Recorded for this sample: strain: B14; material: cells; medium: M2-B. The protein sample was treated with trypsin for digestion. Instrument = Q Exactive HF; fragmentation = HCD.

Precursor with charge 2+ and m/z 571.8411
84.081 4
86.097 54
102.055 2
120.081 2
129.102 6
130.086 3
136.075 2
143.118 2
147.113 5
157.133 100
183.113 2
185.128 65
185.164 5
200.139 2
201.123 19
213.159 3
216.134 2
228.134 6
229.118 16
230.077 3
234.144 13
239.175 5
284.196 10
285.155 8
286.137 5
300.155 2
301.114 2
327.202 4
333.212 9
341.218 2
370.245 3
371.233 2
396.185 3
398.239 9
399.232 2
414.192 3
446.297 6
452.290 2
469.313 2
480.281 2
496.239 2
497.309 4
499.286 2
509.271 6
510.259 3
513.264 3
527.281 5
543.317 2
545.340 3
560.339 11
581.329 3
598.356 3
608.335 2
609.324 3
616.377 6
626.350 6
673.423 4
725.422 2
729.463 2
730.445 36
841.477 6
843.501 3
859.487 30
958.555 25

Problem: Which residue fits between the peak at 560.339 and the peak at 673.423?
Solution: It works out to 113.084, which fits leucine or isoleucine (L/I) (residue mass 113.084).

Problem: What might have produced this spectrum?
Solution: AIVEGINLVSK (confidence 99%)

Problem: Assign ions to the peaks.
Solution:
mz,ion
84.081,imm. K-NH3
86.097,imm. L/I
102.055,imm. E
129.102,y1-H2O
130.086,y1-NH3
147.113,y1
157.133,a2
185.128,b2
185.164,IV-CO internal
200.139,IN-CO internal
201.123,VE-CO internal
213.159,IV internal
216.134,y2-H2O
228.134,IN internal
229.118,VE internal
234.144,y2
284.196,b3
285.155,GIN internal
286.137,VEG internal
300.155,EGI internal
327.202,NLV internal
333.212,y3
341.218,INL internal
398.239,GINL internal
446.297,y4
543.317,y5-NH3
560.339,y5
673.423,y6
730.445,y7
841.477,y8-H2O
859.487,y8
958.555,y9
Further peaks fit a co-eluting peptide: NDANIASIIGR [z=2] - b2 230.077, b3 301.114, y5 545.340, y6 616.377, y7 729.463, y8 843.501